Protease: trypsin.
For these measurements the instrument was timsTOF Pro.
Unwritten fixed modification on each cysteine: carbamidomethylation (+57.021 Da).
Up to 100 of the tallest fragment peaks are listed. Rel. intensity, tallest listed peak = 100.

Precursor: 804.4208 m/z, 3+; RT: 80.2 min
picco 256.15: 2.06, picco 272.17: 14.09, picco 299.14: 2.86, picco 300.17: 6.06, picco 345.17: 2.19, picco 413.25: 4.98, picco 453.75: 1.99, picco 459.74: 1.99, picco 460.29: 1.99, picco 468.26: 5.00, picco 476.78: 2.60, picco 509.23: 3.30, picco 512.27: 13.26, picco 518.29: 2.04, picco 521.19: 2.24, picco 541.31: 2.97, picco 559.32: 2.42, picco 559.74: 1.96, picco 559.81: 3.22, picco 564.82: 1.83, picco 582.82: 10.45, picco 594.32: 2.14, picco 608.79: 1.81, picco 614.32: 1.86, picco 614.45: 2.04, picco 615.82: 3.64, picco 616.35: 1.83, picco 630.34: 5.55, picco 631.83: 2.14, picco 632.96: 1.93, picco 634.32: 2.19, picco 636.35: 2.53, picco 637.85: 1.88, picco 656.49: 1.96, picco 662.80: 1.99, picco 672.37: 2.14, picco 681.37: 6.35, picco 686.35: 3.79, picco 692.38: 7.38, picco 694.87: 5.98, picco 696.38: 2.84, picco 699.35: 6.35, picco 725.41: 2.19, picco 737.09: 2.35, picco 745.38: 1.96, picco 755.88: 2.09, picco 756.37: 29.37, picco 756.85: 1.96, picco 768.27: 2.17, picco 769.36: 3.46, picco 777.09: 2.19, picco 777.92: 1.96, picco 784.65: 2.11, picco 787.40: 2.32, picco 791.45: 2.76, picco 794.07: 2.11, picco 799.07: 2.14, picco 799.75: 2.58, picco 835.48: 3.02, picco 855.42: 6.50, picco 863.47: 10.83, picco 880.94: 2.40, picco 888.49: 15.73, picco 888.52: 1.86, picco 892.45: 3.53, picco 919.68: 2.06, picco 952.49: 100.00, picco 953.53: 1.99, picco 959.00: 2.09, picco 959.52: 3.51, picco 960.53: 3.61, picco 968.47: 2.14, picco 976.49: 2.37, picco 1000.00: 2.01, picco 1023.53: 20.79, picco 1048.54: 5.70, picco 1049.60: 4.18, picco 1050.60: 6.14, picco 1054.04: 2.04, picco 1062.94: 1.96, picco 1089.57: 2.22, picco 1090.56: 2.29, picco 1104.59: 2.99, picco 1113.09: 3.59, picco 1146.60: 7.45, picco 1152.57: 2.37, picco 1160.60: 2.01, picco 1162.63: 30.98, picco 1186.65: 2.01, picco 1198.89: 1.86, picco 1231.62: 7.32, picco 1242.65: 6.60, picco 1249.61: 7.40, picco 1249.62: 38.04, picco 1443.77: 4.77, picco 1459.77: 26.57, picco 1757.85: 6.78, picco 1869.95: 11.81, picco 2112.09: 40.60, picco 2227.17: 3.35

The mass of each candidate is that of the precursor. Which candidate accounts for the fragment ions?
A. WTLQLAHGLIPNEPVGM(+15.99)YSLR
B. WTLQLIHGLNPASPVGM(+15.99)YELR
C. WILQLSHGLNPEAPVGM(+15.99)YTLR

The answer is C, WILQLSHGLNPEAPVGM(+15.99)YTLR. Match counts for b and y ions: 1 for A, 1 for B and 20 for C.

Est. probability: 99%
Interpreted peaks:
a2: 272.17
b2: 300.17
b3: 413.25
b8-NH3²⁺: 459.74
b8²⁺: 468.26
y9²⁺: 512.27
b4: 541.31
b11²⁺: 630.34
b12-NH3²⁺: 686.35
b12²⁺: 694.87
y5: 699.35
y6: 756.37
y7: 855.42
y8-CH4SO: 888.49
y8: 952.49
y9-CH4SO: 959.52
y9-CH4SO 13C: 960.53
y18²⁺: 1000.00
y9: 1023.53
y20-NH3²⁺: 1104.59
y20²⁺: 1113.09
y10: 1152.57
b10: 1162.63
y11-H2O: 1231.62
b11-NH3: 1242.65
y11: 1249.62
b13: 1459.77
y16: 1757.85
y19: 2112.09